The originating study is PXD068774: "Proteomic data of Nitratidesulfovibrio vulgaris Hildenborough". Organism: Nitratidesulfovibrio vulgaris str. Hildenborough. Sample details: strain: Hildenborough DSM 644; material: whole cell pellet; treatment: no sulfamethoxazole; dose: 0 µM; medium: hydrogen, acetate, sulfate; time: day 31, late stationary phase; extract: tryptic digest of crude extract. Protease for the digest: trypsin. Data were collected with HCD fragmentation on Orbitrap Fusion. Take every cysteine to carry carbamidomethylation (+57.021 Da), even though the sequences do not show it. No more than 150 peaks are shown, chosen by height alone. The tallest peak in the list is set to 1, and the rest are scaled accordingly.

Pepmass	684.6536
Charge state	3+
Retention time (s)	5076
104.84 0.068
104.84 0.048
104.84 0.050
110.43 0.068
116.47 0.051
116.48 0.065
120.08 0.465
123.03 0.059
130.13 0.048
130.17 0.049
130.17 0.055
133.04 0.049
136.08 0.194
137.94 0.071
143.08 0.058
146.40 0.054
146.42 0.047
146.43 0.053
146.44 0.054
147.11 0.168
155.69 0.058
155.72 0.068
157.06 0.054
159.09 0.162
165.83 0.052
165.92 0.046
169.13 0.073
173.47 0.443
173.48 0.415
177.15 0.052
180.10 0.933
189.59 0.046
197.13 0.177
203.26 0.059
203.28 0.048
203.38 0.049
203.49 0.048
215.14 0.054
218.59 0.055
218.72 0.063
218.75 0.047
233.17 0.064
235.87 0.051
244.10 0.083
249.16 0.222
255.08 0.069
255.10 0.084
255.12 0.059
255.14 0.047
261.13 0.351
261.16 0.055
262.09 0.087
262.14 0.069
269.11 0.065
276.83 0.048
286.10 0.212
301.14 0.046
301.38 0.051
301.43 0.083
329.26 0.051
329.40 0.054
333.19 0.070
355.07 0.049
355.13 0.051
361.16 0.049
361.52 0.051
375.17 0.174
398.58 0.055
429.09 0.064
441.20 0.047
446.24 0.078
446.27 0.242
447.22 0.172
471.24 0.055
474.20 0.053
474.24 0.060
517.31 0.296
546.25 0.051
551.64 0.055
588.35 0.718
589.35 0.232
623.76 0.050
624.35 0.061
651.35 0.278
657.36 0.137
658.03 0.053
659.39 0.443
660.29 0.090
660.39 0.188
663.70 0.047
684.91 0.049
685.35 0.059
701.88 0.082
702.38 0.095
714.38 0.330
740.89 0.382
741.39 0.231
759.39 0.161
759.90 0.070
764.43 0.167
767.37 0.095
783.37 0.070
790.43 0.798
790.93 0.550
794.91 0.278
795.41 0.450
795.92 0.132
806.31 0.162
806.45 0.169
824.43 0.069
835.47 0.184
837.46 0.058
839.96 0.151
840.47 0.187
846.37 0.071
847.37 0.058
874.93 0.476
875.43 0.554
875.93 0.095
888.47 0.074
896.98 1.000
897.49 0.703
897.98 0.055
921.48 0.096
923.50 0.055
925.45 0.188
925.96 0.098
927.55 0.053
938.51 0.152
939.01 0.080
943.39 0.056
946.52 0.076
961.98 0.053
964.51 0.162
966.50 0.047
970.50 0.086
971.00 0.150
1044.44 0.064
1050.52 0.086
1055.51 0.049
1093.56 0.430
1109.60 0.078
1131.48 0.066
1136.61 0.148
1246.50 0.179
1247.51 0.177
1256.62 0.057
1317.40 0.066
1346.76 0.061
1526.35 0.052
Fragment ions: imm(F) 120.08 | imm(C(cam)) 133.04 | b(3)-H2O+ 286.10 | y(3)+ 333.19 | internal PVED 441.20 | y(4)+ 446.27 | y(5)+ 517.31 | y(6)+ 588.35 | y(6)+ isotope 589.35 | y(7)+ 659.39 | y(7)+ isotope 660.39 | y(13)++ 701.88 | y(13)++ isotope 702.38 | y(14)++ 759.39 | y(14)++ isotope 759.90 | y(15)++ 794.91 | y(15)++ isotope 795.41 | y(15)++ 2nd isotope 795.92 | b(7)+ 806.31 | y(8)+ 806.45 | y(16)++ 874.93 | y(16)++ isotope 875.43 | y(16)++ 2nd isotope 875.93 | y(9)+ 921.48 | y(17)++ 925.45 | y(17)++ isotope 925.96 | y(10)+ 1050.52 | b(10)+ 1131.48 | b(11)+ 1246.50 | b(11)+ isotope 1247.51
Match: DSTCADRPVEDFAAALASR (confidence 99%)
Modifications: only the fixed ones | Theoretical neutral mass: 2050.9378 Da | Intensity explained: 31% | Bond coverage: 14 of 18 | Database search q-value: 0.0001 | Taxon: Nitratidesulfovibrio vulgaris | Residues whose order the peaks leave open: D1-S2, P8-V9, A17-R19
Likely co-fragmented peptide: IM[+15.9949]NVVGRPVDELGPINADK (3+, m/z 685.03): y(1)+ 147.11 | b(2)+ 261.13 | y(2)+ 262.14 | b(3)+ 375.17 | y(4)+ 447.22 | b(4)+ 474.24 | y(6)+ 657.36 | y(7)+ 714.38